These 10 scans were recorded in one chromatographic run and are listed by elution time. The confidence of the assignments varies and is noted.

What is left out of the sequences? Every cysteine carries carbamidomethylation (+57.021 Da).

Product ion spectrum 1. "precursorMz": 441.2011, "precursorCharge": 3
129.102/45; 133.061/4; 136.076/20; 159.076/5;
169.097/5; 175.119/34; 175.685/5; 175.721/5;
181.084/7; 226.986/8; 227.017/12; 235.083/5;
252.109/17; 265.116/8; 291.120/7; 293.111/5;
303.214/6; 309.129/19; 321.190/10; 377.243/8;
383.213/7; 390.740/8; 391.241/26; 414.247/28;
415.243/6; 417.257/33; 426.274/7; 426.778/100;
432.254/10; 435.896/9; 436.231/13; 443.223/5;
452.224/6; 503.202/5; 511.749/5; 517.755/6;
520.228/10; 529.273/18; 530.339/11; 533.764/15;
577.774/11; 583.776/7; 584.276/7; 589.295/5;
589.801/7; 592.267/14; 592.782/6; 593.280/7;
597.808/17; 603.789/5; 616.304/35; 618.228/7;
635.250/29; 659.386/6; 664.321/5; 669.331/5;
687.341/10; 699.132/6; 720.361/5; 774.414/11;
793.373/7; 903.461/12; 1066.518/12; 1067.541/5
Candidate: HNGPNDASD(-h2o)GTVR (45%); or HNGPNDASDGT(-h2o)VR (40%)
Same sequence; the site is what is uncertain.
Peak annotations for the leading candidate: 175.12 y1, 235.08 b2-NH3, 252.11 b2, 291.12 b3-H2O, 309.13 b3, 414.25 y4-H2O, 432.25 y4, 503.20 b5-NH3, 520.23 b5, 529.27 y5, 616.30 y6, 618.23 b6-NH3, 635.25 b6, 669.33 y7-H2O, 687.34 y7

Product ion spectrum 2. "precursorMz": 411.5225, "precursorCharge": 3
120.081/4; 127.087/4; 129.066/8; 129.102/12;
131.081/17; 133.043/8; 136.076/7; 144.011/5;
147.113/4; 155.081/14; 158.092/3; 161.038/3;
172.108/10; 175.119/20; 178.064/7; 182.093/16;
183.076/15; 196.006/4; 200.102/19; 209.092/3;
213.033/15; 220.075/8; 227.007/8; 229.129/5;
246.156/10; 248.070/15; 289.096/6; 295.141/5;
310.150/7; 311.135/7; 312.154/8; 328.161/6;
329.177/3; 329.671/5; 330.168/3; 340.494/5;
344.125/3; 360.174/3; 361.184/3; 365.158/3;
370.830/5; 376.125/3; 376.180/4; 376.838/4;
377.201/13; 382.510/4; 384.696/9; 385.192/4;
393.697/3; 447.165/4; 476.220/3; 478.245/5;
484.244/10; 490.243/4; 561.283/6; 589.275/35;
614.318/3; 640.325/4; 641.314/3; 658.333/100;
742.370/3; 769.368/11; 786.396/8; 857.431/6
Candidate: SCQAQPT(-h2o)TMAR (85%)
Peak annotations: 133.04 imm. C(cam), 158.09 y1-NH3, 172.11 int QA-CO, 175.12 y1, 200.10 int QA, 220.08 a2, 229.13 y2-NH3, 246.16 y2, 248.07 b2, 289.10 int CQ, 328.16 int QAQ, 329.67 y6^2, 360.17 y3-NH3, 376.13 b3, 377.20 y3, 382.51 y10^3, 384.70 y7-H2O^2, 385.19 y7-NH3^2, 393.70 y7^2, 447.17 b4, 478.25 y4, 484.24 y9-H2O^2, 561.28 y5, 640.33 y6-H2O, 641.31 y6-NH3, 658.33 y6, 769.37 y7-NH3, 786.40 y7, 857.43 y8

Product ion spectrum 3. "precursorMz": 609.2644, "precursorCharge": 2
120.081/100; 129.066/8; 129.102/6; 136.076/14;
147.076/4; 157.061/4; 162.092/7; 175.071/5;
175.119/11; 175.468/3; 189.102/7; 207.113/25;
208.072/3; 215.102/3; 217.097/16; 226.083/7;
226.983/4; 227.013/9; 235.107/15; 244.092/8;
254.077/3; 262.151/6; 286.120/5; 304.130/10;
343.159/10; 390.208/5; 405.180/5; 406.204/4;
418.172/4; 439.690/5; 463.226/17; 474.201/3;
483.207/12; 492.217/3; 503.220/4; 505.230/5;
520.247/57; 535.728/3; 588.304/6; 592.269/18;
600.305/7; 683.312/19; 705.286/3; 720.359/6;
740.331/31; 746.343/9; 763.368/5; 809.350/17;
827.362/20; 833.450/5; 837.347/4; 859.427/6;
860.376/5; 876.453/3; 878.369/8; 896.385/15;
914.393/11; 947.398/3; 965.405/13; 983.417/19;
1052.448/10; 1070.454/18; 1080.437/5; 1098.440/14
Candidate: FSS(-h2o)SSGYGGGSSR (45%); or FSSSS(-h2o)GYGGGSSR (30%); or FSSS(-h2o)SGYGGGSSR (15%)
Same sequence; the site is what is uncertain.
Peak annotations for the leading candidate: 120.08 imm. F, 129.07 int SS(-h2o)-CO, 136.08 imm. Y, 147.08 int SS-CO, 157.06 int SS(-h2o), 175.07 int SS, 175.12 y1, 207.11 a2, 217.10 b2-H2O, 226.08 int SS(-h2o)S-H2O, 235.11 b2, 244.09 int SS(-h2o)S, 262.15 y2, 286.12 b3-H2O, 304.13 b3, 405.18 y9-H2O^2, 406.20 y4, 463.23 y5, 483.21 y11-H2O^2, 492.22 y11^2, 503.22 y6-NH3, 520.25 y6, 535.73 y12^2, 683.31 y7, 740.33 y8, 809.35 y9-H2O, 827.36 y9, 896.39 y10-H2O, 914.39 y10, 965.41 y11-H2O, 983.42 y11, 1052.45 y12-H2O, 1070.45 y12

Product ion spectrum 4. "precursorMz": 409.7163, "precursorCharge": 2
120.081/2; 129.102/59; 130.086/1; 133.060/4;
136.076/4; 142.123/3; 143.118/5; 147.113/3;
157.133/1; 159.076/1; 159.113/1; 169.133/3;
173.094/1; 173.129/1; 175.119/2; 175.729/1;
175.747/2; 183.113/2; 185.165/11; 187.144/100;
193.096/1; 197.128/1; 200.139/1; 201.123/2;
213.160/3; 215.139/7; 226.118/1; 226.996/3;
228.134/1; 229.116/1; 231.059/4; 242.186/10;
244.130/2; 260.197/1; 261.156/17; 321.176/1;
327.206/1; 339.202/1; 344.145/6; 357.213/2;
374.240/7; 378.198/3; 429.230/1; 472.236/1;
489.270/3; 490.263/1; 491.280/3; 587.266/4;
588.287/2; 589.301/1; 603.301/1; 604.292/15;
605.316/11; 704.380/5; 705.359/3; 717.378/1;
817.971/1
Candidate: TIDDLKN (99%)
Peak annotations: 133.06 y1, 187.14 a2, 197.13 b2-H2O, 215.14 b2, 231.06 int DD, 242.19 int LK, 244.13 y2-NH3, 261.16 y2, 344.15 int IDD, 357.21 y3-NH3, 374.24 y3, 472.24 y4-NH3, 489.27 y4, 587.27 y5-NH3, 604.29 y5, 717.38 y6

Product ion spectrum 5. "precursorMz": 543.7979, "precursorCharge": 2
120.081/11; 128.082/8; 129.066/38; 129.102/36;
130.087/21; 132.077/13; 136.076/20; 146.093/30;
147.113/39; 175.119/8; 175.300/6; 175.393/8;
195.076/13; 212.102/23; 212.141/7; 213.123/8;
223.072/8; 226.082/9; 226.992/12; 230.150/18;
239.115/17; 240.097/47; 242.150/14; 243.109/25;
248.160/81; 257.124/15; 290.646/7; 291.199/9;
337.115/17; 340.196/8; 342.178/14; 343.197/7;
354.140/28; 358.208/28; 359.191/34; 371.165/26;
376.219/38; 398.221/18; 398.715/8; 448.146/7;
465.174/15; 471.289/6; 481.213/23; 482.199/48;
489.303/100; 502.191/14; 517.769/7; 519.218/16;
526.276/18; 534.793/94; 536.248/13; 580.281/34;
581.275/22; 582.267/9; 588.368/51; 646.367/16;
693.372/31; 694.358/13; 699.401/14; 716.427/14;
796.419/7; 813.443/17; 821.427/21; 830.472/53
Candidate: QQNQVLQTK (99%)
Peak annotations: 129.10 y1-H2O, 130.09 y1-NH3, 147.11 y1, 230.15 y2-H2O, 239.12 b2-H2O, 240.10 b2-NH3, 242.15 int LQ, 243.11 int QN, 248.16 y2, 257.12 b2, 342.18 int NQV, 343.20 int LQT, 354.14 b3-NH3, 358.21 y3-H2O, 359.19 y3-NH3, 371.17 b3, 376.22 y3, 471.29 y4-H2O, 481.21 b4-H2O, 482.20 b4-NH3, 489.30 y4, 534.79 parent-H2O^2, 580.28 b5-H2O, 588.37 y5, 693.37 b6-H2O, 699.40 y6-NH3, 716.43 y6, 813.44 y7-NH3, 821.43 b7-H2O, 830.47 y7

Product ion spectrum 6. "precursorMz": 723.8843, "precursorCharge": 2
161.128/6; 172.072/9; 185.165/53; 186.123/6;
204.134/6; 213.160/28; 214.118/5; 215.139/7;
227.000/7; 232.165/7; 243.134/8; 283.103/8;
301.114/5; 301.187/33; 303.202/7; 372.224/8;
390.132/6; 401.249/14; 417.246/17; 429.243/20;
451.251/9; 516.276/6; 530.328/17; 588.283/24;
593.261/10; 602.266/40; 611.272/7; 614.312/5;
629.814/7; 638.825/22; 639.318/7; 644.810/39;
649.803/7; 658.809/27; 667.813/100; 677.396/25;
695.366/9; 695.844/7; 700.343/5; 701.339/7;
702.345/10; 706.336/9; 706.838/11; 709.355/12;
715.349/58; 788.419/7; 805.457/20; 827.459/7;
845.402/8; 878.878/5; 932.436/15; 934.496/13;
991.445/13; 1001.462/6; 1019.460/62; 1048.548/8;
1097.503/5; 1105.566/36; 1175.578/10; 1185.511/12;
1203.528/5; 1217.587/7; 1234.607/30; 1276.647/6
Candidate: no confident match

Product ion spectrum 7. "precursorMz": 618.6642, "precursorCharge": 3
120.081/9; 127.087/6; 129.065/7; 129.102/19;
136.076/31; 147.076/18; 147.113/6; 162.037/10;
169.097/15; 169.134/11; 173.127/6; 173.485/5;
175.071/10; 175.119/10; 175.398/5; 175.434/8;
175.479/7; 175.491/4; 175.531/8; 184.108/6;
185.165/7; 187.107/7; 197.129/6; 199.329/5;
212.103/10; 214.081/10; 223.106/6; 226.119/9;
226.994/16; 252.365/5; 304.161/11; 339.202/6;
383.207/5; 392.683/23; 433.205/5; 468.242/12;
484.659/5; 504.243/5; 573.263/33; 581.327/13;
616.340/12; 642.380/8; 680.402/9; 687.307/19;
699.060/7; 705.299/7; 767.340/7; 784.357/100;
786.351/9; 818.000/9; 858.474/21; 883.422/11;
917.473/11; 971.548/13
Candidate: YKVPQLEIVPNS(-h2o)AEER (90%)
Peak annotations: 136.08 imm. Y, 169.13 int VP-CO, 175.12 y1, 184.11 int PN-CO, 197.13 int VP, 212.10 int PN, 226.12 int PQ, 304.16 y2, 339.20 int PQL, 392.68 y7^2, 433.21 y3, 468.24 int PQLE, 504.24 y4, 573.26 y5, 581.33 int PQLEI, 616.34 b5, 680.40 int PQLEIV, 687.31 y6, 767.34 y7-NH3, 784.36 y7, 858.47 b7, 883.42 y8, 971.55 b8

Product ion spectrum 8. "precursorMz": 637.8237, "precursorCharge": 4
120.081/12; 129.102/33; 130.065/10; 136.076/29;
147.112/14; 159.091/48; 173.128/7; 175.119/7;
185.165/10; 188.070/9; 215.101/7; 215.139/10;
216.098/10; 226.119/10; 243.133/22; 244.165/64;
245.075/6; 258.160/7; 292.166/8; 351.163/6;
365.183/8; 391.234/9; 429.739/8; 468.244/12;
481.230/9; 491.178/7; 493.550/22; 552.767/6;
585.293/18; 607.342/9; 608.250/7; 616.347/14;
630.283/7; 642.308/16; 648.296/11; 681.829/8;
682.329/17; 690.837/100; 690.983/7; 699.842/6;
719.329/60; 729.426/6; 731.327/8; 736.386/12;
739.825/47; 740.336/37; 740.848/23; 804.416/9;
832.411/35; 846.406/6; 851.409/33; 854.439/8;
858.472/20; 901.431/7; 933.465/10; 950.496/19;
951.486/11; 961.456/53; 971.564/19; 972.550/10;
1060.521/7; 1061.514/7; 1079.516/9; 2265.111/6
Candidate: YKVPQLEIVPNS(ph)AEERLHSMK (75%); or YKVPQLEIVPNSAEERLHS(ph)MK (15%)
Same sequence; the site is what is uncertain.
Peak annotations for the leading candidate: 129.10 y1-H2O, 136.08 imm. Y, 147.11 y1, 292.17 b2, 365.18 y3, 391.23 b3, 429.74 b7^2, 468.24 int PQLE, 493.55 y12^3, 585.29 y10-H3PO4^2, 616.35 b5, 642.31 y11-H3PO4^2, 690.84 y12-H3PO4^2, 729.43 b6, 731.33 y12-NH3^2, 739.83 y12^2, 858.47 b7, 901.43 y15-H2O^2, 971.56 b8, 1079.52 y18^2

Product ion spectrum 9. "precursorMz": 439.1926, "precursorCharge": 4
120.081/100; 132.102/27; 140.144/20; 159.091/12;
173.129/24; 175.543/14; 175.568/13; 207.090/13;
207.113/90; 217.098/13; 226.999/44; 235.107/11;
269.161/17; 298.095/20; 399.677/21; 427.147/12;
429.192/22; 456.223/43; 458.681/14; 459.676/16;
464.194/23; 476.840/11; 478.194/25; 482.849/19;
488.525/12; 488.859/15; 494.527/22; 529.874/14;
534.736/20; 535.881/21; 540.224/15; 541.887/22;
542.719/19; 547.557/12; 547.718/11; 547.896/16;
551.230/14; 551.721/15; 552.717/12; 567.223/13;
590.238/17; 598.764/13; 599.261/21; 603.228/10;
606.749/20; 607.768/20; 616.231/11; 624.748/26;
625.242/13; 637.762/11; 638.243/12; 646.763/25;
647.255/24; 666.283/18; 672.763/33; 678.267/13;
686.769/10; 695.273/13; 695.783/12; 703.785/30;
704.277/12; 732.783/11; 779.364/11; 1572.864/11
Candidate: LSFNPTQLEEQCHI, carrying a calcium ion in place of two protons (+37.947 Da) at an undetermined site (90%)
Peak annotations: 120.08 imm. F, 132.10 y1, 173.13 a2, 269.16 y2, 427.15 y6^2, 429.19 y3, 540.22 y4-NH3, 547.72 y8^2, 637.76 y10-H2O^2, 646.76 y10^2, 695.27 y11-NH3^2, 703.79 y11^2

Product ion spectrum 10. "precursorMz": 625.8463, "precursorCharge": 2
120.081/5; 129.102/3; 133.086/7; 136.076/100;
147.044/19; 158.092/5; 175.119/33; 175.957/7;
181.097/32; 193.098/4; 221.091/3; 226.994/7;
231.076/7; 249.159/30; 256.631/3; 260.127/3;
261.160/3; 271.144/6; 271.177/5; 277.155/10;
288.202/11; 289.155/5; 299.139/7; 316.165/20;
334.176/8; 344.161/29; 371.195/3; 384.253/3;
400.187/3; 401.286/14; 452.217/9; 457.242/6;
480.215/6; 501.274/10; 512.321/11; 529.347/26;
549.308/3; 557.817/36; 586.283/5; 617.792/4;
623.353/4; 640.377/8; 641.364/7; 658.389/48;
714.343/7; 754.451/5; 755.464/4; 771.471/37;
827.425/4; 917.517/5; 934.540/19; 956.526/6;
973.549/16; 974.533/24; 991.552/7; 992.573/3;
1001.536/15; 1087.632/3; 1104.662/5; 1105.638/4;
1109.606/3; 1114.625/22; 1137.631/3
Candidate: no reliable match

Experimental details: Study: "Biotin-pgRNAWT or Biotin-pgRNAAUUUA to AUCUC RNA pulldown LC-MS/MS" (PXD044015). organism=Homo sapiens. Sample details: material: cell lysate; extract: RNA pulldown eluate (biotinylated pgRNA bait). Digest: trypsin. Mass spectrometer: Orbitrap Exploris 480. Fragmentation method: HCD.